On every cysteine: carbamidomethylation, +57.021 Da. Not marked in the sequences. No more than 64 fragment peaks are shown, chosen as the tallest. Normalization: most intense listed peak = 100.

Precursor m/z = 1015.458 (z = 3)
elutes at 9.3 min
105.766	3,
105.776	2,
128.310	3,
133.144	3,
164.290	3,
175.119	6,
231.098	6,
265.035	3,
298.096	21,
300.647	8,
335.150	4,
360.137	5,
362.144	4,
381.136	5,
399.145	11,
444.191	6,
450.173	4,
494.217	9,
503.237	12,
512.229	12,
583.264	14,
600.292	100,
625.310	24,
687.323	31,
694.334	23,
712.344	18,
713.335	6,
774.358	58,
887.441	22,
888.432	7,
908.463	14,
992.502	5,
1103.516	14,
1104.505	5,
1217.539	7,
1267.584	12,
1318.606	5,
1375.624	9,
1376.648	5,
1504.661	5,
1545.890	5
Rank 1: CHTLLSPVTEESGEEGTNSEISSPPACR, probability 0.99
PTMs: only the fixed ones
Molecular formula: C123H198N36O50S2
Monoisotopic mass: 3043.3499 Da
Backbone bonds with an ion: 19 of 27
Measured neutral mass: 3043.352 Da
Assignments: y5 (600.292), y7 (774.358), y6 (687.323), b5 (625.310), b6-H2O (694.334), y8 (887.441), b2 (298.096), b6 (712.344), y10 (1103.516), b8 (908.463), y5-NH3 (583.264), b4 (512.229), y4 (503.237), b11 (1267.584), b3 (399.145), y13 (1375.624), b4-H2O (494.217), y5 2+ (300.647), y11 (1217.539), y1 (175.119), int TE (231.098), y14 (1504.661), y12 (1318.606), b3-H2O (381.136), int TEE (360.137), y2 (335.150)

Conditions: Digest: trypsin. The instrument in this experiment was Orbitrap Fusion Lumos.